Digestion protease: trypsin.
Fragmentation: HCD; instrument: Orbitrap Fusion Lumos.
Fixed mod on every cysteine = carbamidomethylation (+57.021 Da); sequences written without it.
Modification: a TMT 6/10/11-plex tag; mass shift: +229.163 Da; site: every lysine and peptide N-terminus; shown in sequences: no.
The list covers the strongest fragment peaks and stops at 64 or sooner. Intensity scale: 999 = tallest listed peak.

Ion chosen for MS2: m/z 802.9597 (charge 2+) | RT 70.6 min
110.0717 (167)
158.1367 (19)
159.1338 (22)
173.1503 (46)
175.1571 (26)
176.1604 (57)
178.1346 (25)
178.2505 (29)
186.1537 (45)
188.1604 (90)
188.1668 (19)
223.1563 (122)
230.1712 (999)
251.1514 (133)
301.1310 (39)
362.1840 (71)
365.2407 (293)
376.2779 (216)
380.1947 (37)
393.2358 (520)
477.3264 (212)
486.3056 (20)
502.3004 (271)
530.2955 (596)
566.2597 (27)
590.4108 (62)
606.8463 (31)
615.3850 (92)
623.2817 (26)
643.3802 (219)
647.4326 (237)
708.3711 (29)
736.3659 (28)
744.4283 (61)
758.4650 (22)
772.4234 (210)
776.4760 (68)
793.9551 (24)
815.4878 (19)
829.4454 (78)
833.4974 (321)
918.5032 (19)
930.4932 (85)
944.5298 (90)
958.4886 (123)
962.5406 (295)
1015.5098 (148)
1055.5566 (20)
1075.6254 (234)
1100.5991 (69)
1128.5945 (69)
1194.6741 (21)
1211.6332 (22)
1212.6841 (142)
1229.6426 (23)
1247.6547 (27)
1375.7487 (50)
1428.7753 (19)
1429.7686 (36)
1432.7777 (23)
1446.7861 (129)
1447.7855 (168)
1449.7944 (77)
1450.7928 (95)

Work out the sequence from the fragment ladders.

The precursor ion at m/z 802.9597 carries charge 2+, so its neutral mass is 1603.905 Da.

We read the y series from the C-terminus, starting from water plus a proton (19.018):
y1 376.2779: +357.2601 = K(+229.16)
y2 477.3264: +101.0485 = T
y3 590.4108: +113.0844 = L/I
y4 647.4326: +57.0218 = G
y5 776.4760: +129.0434 = E
y6 833.4974: +57.0214 = G
y7 962.5406: +129.0432 = E
y8 1075.6254: +113.0848 = L/I
y9 1212.6841: +137.0587 = H
Spacing between the final y ion and MH+: 392.23 = Y with the terminal +229.16

The b series goes from the N-terminus, and its starting value is a proton (1.007):
b1 393.2358: +392.2285 = Y with the terminal +229.16
b2 530.2955: +137.0597 = H
b3 643.3802: +113.0847 = L/I
b4 772.4234: +129.0432 = E
b5 829.4454: +57.0220 = G
b6 958.4886: +129.0432 = E
b7 1015.5098: +57.0212 = G
b8 1128.5945: +113.0847 = L/I
b9 1229.6426: +101.0481 = T
From: last b ion; to: whole peptide (MH+ - H2O); difference: 357.26 = K(+229.16)

The matching sequence is YHLEGEGLTK, which has a calculated mass of 1603.898 Da. Telling L from I takes more than these masses.

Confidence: near certain, 99%
Ions assigned:
y1: 376.2779
y2: 477.3264
y3: 590.4108
y4: 647.4326
y5: 776.4760
y6: 833.4974
y7: 962.5406
y8: 1075.6254
y9: 1212.6841
y9 2+: 606.8463
b1: 393.2358
b2: 530.2955
b3: 643.3802
b4: 772.4234
b5: 829.4454
b6: 958.4886
b7: 1015.5098
b8: 1128.5945
b9: 1229.6426
y5-H2O: 758.4650
y6-H2O: 815.4878
y7-H2O: 944.5298
y9-H2O: 1194.6741
b9-H2O: 1211.6332
a1: 365.2407
a2: 502.3004
a3: 615.3850
a4: 744.4283
a6: 930.4932
a8: 1100.5991
p-H2O 2+: 793.9551
HL-CO internal: 223.1563
HL internal: 251.1514
HLE-H2O internal: 362.1840
HLE internal: 380.1947
imm(H): 110.0717
tag ion: 230.1712